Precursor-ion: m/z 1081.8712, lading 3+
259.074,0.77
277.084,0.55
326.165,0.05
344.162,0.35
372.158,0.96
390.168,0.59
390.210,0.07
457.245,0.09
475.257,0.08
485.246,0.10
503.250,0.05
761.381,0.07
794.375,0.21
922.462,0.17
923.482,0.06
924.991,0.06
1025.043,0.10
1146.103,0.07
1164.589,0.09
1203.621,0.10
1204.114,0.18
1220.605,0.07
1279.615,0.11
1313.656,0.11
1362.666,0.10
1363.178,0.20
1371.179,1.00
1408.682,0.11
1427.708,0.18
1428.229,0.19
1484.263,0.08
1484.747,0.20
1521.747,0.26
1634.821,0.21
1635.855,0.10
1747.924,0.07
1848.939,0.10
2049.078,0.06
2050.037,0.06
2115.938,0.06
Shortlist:
1. EM(ox)LIN(deam)GYDEISLTLLLEDEIKQFESQR (near certain)
Modified residues: oxidation on M2 and deamidation on N5
Formula: C142H227N33O51S
Calculated mass: 3242.5904 Da
Mass error: +0.4 ppm
Explained intensity: 85%
Cleavages seen: 18 of 26
Protein match: 3-isopropylmalate dehydratase small subunit (leuD, P94568)
Labelled peaks: y3+ +SQR (390.210); y6+ +QFE (794.375); y7+ +K (922.462); y9+ +EI (1164.589); y10+ +D (1279.615); y11+ +E (1408.682); y12+ +L (1521.747); y12++ (761.381); y13+ +L (1634.821); y14+ +L (1747.924); y15+ +T (1848.939); y15++ (924.991); y17+ +SL (2049.078); y17++ (1025.043); y19++ +EI (1146.103); y20++ +D (1203.621); y22++ +GY (1313.656); y23++ +N(deam) (1371.179); y25++ +LI (1484.263); b2+ +EM(ox) (277.084); b3+ +L (390.168); b4+ +I (503.250); b23++ (1363.178); b24++ +E (1427.708); y23-NH3++ (1362.666); b2-H2O+ (259.074); b3-H2O+ (372.158); b4-H2O+ (485.246); a4+ (475.257); y20++ iso1 (1204.114)

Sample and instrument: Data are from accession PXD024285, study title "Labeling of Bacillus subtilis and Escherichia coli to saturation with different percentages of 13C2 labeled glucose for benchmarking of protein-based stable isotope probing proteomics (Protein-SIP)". Species listed for the study: Escherichia coli and Bacillus subtilis subsp. subtilis 6051-HGW. Sample details: strain: ATCC 6051; material: cells; medium: Bacillus minimal medium with glucose; treatment: glucose-2-13C labeling; dose: 0% 13C2 glucose (natural abundance). Proteins were cut into peptides with trypsin. Setup: Q Exactive Plus, HCD.